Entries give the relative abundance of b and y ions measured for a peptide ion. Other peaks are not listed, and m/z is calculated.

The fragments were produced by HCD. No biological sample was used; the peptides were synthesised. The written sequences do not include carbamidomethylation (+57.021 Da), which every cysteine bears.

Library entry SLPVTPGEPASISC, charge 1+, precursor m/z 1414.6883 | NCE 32
179.05=4[y1] 201.12=7[b2] 266.08=19[y2] 298.18=55[b3] 379.16=4[y3] 498.29=4[b5] 634.29=100[y6] 781.41=5[b8]
917.40=65[y9] 949.50=3[b10] 1018.45=13[y10] 1036.53=1[b11] 1214.57=5[y12]

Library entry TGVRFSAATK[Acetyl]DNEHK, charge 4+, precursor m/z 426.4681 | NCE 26
147.11=9[y1] 159.08=10[b2] 264.13=6[y4^2] 281.16=1[b5^2] 284.17=8[y2] 321.65=1[y5^2] 360.20=1[b7^2] 395.71=4[b8^2]
406.70=11[y6^2] 413.21=2[y3] 457.22=31[y7^2] 482.58=9[y12^3] 492.74=20[y8^2] 515.60=37[y13^3] 527.26=11[y4] 528.26=12[y9^2]
534.61=100[y14^3] 561.31=6[b5] 571.78=3[y10^2] 642.28=34[y5] 648.35=4[b6] 719.38=5[b7] 790.42=11[b8] 812.39=21[y6]
913.44=15[y7] 984.47=2[y8]

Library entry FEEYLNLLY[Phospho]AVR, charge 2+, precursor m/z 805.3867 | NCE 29
175.12=12[y1] 274.19=5[y2] 277.12=49[b2] 345.22=13[y3] 406.16=37[b3] 569.22=12[b4] 588.25=35[y4] 682.31=7[b5]
701.34=50[y5] 796.35=7[b6] 814.42=42[y6] 909.44=4[b7] 928.47=100[y7] 1041.55=64[y8] 1204.61=44[y9] 1333.66=23[y10]